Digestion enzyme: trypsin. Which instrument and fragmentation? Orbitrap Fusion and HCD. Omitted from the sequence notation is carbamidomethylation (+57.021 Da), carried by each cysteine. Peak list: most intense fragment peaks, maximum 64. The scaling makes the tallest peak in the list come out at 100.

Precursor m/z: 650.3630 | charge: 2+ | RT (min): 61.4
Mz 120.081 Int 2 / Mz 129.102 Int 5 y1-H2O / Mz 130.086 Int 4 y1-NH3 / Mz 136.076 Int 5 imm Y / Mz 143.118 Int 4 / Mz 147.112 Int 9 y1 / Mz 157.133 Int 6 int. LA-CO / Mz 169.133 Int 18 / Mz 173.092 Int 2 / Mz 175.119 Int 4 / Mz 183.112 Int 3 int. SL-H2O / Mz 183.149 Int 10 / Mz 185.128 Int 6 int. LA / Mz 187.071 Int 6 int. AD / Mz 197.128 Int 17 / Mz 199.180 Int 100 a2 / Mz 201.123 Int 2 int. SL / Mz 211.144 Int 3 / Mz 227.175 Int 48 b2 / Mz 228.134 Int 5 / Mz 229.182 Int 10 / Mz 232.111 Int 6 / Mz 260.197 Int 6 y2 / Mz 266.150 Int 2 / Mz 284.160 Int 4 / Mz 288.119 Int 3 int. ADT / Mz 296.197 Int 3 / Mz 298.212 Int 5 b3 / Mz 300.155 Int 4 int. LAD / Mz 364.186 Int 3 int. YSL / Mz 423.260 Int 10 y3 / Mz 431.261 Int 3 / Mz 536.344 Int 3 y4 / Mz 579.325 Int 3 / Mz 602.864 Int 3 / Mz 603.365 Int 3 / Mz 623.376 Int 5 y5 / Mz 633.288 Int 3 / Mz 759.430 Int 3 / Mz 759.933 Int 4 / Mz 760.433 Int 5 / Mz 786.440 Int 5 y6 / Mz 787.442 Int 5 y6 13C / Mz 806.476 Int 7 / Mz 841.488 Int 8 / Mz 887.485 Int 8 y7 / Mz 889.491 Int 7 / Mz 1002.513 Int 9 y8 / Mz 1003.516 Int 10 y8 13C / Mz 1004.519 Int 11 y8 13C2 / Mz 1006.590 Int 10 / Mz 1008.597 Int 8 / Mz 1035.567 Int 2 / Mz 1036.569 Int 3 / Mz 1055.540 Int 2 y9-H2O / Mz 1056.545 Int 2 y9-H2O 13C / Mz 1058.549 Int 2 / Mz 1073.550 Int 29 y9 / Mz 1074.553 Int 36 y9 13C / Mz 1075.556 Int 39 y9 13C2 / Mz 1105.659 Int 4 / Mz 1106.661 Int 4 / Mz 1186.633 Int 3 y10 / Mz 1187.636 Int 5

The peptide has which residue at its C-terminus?
Residue: lysine (K).

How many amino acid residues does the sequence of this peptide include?
A total of 11 residues.

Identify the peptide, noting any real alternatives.
LLADTYSLYLK - confident

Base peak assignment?
Ion a2 is the peak at m/z 199.180: the first 2 residues (LL), charge 1+, minus CO.

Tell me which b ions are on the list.
b2 and b3.

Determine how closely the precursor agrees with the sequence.
Error in ppm: -0.6 (calculated m/z 650.3634).

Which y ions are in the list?
y1, y2, y3, y4, y5, y6, y7, y8, y9 and y10.